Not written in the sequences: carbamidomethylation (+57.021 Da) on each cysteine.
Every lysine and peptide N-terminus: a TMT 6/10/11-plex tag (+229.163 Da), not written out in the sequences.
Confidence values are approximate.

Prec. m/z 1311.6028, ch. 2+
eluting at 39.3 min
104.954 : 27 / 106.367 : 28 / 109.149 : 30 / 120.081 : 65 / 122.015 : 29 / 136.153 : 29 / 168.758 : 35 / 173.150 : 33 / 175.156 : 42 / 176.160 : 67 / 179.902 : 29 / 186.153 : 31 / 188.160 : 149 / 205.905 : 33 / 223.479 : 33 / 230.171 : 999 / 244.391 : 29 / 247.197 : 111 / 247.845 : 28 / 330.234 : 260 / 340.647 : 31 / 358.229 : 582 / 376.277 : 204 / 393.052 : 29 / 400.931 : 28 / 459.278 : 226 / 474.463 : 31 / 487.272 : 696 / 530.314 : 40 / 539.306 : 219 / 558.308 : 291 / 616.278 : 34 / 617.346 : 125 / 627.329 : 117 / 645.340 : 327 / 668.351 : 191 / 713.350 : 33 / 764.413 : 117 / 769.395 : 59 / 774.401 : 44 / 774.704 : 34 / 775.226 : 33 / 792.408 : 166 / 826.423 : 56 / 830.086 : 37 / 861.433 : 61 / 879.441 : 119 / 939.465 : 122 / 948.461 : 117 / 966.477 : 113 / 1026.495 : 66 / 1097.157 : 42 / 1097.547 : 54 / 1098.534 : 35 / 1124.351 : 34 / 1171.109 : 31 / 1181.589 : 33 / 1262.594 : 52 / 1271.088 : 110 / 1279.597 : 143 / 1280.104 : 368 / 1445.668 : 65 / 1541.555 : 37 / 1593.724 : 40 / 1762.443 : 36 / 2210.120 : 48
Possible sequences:
1. QEASFSSFSSSSASSM[Oxidation]TEM[Dioxidation]K, 90%
Modifications: oxidation on M16 and dioxidation on M19 | Elemental formula: C102[13C]8H174N24[15N]2O43S2 | Bond coverage: 11 of 19 | Protein match: Titin (Ttn, A2ASS6) | Protein positions: 35049-35068 | Species: Mus musculus | Residues whose order the peaks leave open: F8-M16
Fragment annotation: 230.171 = intact tag, 487.272 = b2, 358.229 = b1, 1280.104 = precursor-CH4SO²⁺+i, 645.340 = b4, 558.308 = b3, 330.234 = a1, 459.278 = a2, 539.306 = y2, 376.277 = y1, 668.351 = y3, 792.408 = b5, 1279.597 = precursor-CH4SO²⁺, 617.346 = a4, 939.465 = y6-CH4SO, 879.441 = b6, 764.413 = a5, 948.461 = b7-H2O, 627.329 = b4-H2O, 966.477 = b7, 1026.495 = y7-CH4SO, 120.081 = F immonium, 1445.668 = y12-CH4SO, 861.433 = b6-H2O, 769.395 = y4, 774.401 = b5-H2O, 530.314 = a3

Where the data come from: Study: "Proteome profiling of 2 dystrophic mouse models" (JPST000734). The sample was taken from Mus musculus. Conditions of this sample: strain: C57BL/6 background; material: tibialis anterior muscle; health: mixed: healthy and Duchenne muscular dystrophy models; time: 16 weeks of age; multiplexed genotypes: wild type, mdx, mdx52 (3 mice each); fraction: IEF fraction 48. The peptides result from digestion with trypsin. For these measurements the instrument was Q Exactive and fragmentation was done by HCD.